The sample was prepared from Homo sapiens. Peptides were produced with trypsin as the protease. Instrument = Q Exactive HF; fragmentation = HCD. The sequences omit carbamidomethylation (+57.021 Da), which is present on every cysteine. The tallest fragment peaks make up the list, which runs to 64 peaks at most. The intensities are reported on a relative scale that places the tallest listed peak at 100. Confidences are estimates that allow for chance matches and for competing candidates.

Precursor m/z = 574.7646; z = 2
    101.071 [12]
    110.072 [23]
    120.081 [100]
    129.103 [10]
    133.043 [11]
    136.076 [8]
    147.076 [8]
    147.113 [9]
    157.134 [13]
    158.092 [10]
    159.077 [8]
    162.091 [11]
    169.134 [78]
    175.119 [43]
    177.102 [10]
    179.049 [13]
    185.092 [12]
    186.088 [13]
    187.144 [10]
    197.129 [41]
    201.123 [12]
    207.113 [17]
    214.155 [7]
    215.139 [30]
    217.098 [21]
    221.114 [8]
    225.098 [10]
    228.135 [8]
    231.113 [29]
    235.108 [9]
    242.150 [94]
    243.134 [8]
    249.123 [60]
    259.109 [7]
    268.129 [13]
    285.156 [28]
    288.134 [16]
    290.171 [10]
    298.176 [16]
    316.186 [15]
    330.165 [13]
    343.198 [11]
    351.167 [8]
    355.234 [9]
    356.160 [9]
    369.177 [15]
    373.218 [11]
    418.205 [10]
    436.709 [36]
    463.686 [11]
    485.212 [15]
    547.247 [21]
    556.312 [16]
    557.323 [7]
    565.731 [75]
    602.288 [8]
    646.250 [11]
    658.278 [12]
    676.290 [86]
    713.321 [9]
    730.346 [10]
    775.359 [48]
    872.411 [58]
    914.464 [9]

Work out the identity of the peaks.
101.071: imm Q | 120.081: imm F | 158.092: y1-17 | 175.119: y1 | 249.123: a2 | 259.109: b2-18 | 356.160: b3-18 | 418.205: y3 | 436.709: y7^2 | 547.247: y4 | 602.288: b5 | 658.278: y5-18 | 676.290: y5 | 713.321: b6-18 | 775.359: y6 | 872.411: y7

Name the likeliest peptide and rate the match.
EFPVEEQDR (confidence 99%)

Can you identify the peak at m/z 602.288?
The ion observed at m/z 602.288 is b5. It represents the first 5 residues (EFPVE), charge 1+.